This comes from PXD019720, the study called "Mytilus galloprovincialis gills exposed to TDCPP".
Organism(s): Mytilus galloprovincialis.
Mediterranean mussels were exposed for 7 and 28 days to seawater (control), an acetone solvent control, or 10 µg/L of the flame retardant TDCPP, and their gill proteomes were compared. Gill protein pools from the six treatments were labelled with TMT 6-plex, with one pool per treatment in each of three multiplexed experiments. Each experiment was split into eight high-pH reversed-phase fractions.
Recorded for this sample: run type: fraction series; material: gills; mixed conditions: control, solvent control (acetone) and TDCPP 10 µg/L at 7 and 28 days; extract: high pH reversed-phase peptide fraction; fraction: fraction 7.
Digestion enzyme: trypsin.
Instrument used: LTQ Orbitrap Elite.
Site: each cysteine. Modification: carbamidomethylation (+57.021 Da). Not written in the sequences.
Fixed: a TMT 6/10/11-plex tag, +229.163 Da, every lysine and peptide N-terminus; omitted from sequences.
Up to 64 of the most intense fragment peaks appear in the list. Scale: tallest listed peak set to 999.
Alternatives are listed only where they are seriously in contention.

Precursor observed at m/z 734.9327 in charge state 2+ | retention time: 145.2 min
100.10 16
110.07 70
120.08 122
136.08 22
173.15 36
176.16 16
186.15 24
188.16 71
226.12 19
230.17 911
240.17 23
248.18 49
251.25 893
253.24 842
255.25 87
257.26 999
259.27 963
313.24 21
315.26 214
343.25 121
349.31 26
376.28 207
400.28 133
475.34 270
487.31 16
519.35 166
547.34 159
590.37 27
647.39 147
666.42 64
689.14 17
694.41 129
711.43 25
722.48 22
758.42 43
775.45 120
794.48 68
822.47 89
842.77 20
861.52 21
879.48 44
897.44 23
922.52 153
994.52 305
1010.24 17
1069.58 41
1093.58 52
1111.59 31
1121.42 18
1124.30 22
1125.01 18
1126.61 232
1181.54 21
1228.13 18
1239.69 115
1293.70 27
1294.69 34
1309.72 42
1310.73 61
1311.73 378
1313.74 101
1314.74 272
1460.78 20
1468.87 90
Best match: IGFFQGDVK
Reliability: high, 99%
Alternatives: none
Calculated mass: 1467.8491 Da | Bond coverage: 8 of 8 | From protein: Long-chain-fatty-acid--CoA ligase (MGAL_10B018154, A0A8B6BMF4)
Marked peaks:
230.17,cleaved tag
994.52,b7
475.34,y2
1126.61,y8
315.26,a1
376.28,y1
519.35,a3
547.34,b3
922.52,y6
647.39,y4
400.28,b2
694.41,b4
120.08,immonium F
343.25,b1
775.45,y5
1468.87,p
822.47,b5
794.48,a5
666.42,a4
1093.58,b8
758.42,y5-NH3
1069.58,y7
590.37,y3